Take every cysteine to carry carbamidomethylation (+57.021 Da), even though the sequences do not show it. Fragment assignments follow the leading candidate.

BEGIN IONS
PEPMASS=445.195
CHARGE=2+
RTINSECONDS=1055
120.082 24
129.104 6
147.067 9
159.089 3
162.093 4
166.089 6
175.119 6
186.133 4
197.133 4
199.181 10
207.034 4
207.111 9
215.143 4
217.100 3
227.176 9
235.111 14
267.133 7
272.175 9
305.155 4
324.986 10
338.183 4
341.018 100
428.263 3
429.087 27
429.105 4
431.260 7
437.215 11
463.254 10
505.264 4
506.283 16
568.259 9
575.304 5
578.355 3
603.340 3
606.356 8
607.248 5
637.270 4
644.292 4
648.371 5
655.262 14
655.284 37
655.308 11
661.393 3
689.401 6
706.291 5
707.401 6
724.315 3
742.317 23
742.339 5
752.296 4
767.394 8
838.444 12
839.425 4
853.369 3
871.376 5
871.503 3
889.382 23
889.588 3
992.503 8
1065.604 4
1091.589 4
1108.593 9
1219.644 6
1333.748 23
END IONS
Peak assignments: {"imm(F)": 120.082, "y1": 175.119, "a2": 207.111, "b2-H2O": 217.100, "b2": 235.111, "y3": 437.215, "y4": 568.259, "y5-H2O": 637.270, "y5": 655.284, "y6-H2O": 724.315, "y6": 742.317}
Likeliest peptide: FSSMFDR [high]
Mods: none
Elemental formula: C39H56N10O12S
Calculated mass: 888.3800 Da
Bond coverage: 5 of 6
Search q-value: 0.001
Measured neutral mass: 888.375 Da
Order not fixed by the main ion series: F5-D6

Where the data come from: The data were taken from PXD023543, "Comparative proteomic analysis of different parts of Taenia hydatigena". Taxon: Taenia hydatigena. The digesting enzyme was trypsin. Measurements were performed with TripleTOF 5600 as the instrument.